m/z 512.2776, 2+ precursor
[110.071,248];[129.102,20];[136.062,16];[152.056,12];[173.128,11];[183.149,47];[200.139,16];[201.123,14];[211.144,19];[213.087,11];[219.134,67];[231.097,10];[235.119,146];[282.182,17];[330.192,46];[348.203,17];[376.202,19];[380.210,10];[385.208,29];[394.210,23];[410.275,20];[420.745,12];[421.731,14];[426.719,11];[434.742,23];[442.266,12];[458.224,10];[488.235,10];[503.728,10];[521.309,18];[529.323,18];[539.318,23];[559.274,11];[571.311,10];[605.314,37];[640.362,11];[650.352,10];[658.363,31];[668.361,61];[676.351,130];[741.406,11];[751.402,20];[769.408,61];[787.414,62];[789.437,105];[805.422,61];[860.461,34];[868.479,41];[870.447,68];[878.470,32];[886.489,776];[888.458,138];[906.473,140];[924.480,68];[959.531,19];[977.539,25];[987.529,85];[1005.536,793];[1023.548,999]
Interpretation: HPIAKEETV (99%)
Modified residues: none
Theoretical neutral mass: 1022.5397 Da
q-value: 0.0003
Protein match: Versican core protein (VCAN, P13611)
Order taken from the database: K5-E7
Labelled peaks: y2+ 219.134; y5+ 605.314; y6+ 676.351; y7+ 789.437; y8+ 886.489; b2+ 235.119; b3+ 348.203; b7+ 805.422; b8+ 906.473; y2-H2O+ 201.123; y8-H2O+ 868.479; y8-H2O++ 434.742; b3-H2O+ 330.192; b5-H2O+ 529.323; b6-H2O+ 658.363; b7-H2O+ 787.414; b7-H2O++ 394.210; b8-H2O+ 888.458; a8+ 878.470; precursor+ 1023.548; PI-CO internal 183.149; AK internal 200.139; PI internal 211.144; ET-H2O internal 213.087; ET internal 231.097; PIA internal 282.182; PIAK internal 410.275; IAKE internal 442.266; AKEE internal 458.224; KEET internal 488.235; PIAKE internal 539.318; PIAKEE internal 668.361; imm. H 110.071

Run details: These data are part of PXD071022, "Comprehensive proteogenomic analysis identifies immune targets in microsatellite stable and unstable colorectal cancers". The sample was sourced from Homo sapiens. Sample details: material: primary tumor tissue (rectum); clinical group: rectum adenocarcinoma; extract: HLA class I peptides (W6/32 immunoprecipitation). No protease step here; the peptides were measured undigested. Note that the instrument was Orbitrap Ascend.